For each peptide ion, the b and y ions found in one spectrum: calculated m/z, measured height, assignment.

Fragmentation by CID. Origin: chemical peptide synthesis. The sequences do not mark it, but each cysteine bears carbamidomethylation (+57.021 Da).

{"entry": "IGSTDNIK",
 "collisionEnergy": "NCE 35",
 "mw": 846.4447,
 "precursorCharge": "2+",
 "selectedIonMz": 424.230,
 "x": [147.113,171.113,245.137,258.145,260.197,339.177,359.193,367.688,374.240,474.219,489.267,588.262,590.314,677.346,701.346,734.368],
 "y": [79,370,27,119,36,86,55,21,160,86,124,20,213,999,89,971],
 "label": ["y1","b2","y4^2","b3","y2","y6^2","b4","y7^2","y3","b5","y4","b6","y5","y6","b7","y7"]}

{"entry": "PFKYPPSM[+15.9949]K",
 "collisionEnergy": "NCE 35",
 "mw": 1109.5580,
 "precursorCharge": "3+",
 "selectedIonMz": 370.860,
 "x": [147.113,187.115,191.094,245.128,268.647,288.147,294.148,317.173,373.223,381.180,409.216,433.726,478.233,482.733,507.260,536.287,575.286,633.340,730.392,738.349,817.424,866.444],
 "y": [50,23,3,108,155,897,38,980,25,142,18,226,999,98,493,364,275,36,1,115,1,1],
 "label": ["y1","b3^2","y3^2","b2","b4^2","y5^2","y2","b5^2","b3","y3","b7^2","y7^2","y4","b8^2","y8^2","b4","y5","b5","b6","y6","b7","y7"]}

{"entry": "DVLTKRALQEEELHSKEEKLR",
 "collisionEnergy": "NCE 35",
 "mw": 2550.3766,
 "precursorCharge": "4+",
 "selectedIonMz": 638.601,
 "x": [182.452,215.103,225.466,238.482,262.161,268.164,273.174,279.168,288.203,297.175,299.855,328.187,337.695,342.542,342.861,357.219,380.556,385.556,401.743,416.298,423.570,429.234,445.259,449.279,466.584,509.279,509.598,513.788,545.341,552.285,570.330,577.830,583.976,589.979,626.674,665.692,674.383,699.373,706.873,708.390,712.703,713.430,755.401,763.415,763.894,779.768,784.468,802.478,812.790,827.923,831.944,875.460,884.465,889.510,897.552,919.984,939.508,1004.029,1025.610,1026.569,1062.082,1068.550,1112.606,1132.598,1139.653,1154.653,1169.148,1218.682,1268.696,1283.695,1397.738,1412.738,1525.822,1526.781,1654.839],
 "y": [1,141,15,3,3,7,3,3,31,3,8,76,14,17,17,13,8,6,59,139,4,53,294,22,11,20,20,230,260,66,798,72,152,32,326,235,397,164,367,253,123,55,201,246,246,999,31,170,29,95,343,86,38,298,37,67,21,15,21,81,3,11,1,2,9,6,1,1,2,4,1,4,8,9,1],
 "label": ["y4^3","b2","y5^3","b6^3","b7^3","y6^3","y4^2","b5^2","y2","y7^3","b8^3","b3","y5^2","b9^3","y8^3","b6^2","y9^3","b10^3","y6^2","y3","y10^3","b4","y7^2","b8^2","y11^3","b13^3","y12^3","y8^2","y4","y13^3","y9^2","b10^2","b15^3","y14^3","b16^3","y16^3","y5","y11^2","b12^2","y17^3","b18^3","b6","b19^3","b13^2","y12^2","y19^3","b7","y6","y20^3","y13^2","b14^2","b15^2","y14^2","y7","b8","y15^2","b16^2","b17^2","b9","y8","y17^2","b18^2","y18^2","b19^2","y9","b10","y19^2","y20^2","y10","b11","y11","b12","b13","y12","y13"]}

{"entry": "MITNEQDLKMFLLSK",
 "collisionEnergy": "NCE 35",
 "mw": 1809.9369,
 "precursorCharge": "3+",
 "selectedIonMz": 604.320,
 "x": [174.118,230.660,234.145,245.132,304.194,346.180,347.229,369.715,433.762,460.222,460.313,490.304,537.268,547.818,589.265,607.381,611.847,676.323,676.368,717.324,732.865,733.390,738.422,783.913,789.407,832.351,840.455,866.517,945.435,979.601,1073.530,1094.628,1204.570,1222.686,1351.638,1351.729,1464.723,1465.772],
 "y": [1,1,5,72,1,12,6,2,11,7,7,3,3,19,15,4,19,31,31,5,1,100,29,999,17,39,256,6,4,3,1,2,1,1,1,1,1,1],
 "label": ["y3^2","y4^2","y2","b2","y5^2","b3","y3","y6^2","y7^2","b4","y4","y8^2","b9^2","y9^2","b5","y5","y10^2","b11^2","y11^2","b6","b12^2","y12^2","y6","y13^2","b13^2","b7","y14^2","y7","b8","y8","b9","y9","b10","y10","b11","y11","b12","y12"]}

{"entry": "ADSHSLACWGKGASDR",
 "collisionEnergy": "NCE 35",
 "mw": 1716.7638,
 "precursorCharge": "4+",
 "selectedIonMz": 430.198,
 "x": [175.119,187.071,189.093,230.789,249.601,253.122,274.103,290.146,306.143,317.169,341.661,345.680,346.159,369.838,377.178,405.185,407.533,411.162,421.677,438.720,447.872,448.215,482.230,498.194,505.237,511.241,515.225,518.735,554.254,607.275,611.278,633.331,635.785,654.312,671.304,682.315,690.353,722.841,772.333,823.871,842.346],
 "y": [28,70,5,9,9,5,16,4,28,13,50,76,116,57,32,26,62,82,219,162,16,16,46,23,274,999,45,278,191,7,57,66,5,46,4,22,9,4,2,1,8],
 "label": ["y1","b2","y3^2","y7^3","b5^2","y5^2","b3","y2","b6^2","y6^2","b7^2","y7^2","y9^3","y10^3","y3","b11^3","y11^3","b4","b8^2","y8^2","b13^3","y4","y13^3","b5","y5","y14^3","b15^3","y9^2","y10^2","b11^2","b6","y6","b12^2","y12^2","b13^2","b7","y7","y13^2","b15^2","y15^2","b8"]}